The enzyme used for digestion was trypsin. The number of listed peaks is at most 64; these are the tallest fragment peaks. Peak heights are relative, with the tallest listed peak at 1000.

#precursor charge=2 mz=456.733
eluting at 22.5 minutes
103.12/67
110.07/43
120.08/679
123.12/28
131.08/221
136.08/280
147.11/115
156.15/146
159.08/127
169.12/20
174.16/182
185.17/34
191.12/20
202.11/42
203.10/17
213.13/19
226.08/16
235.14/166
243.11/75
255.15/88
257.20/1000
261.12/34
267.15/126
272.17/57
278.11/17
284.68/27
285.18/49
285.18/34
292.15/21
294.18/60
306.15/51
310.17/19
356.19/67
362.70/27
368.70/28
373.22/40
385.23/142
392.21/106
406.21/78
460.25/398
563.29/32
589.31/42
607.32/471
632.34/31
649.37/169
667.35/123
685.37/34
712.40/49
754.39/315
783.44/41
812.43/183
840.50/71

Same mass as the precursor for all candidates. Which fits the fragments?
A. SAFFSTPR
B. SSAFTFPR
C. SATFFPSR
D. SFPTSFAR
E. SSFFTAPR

A
b and y ions matched to peaks: 7 for A, 2 for B, 2 for C, 0 for D and 1 for E.

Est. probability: 99%
Marked peaks:
imm. F	120.08
y5	607.32
y4	460.25
y6	754.39
a2	131.08
b2	159.08
y2-17	255.15
y3-17	356.19
y2	272.17
b3	306.15
y5-18	589.31
y3	373.22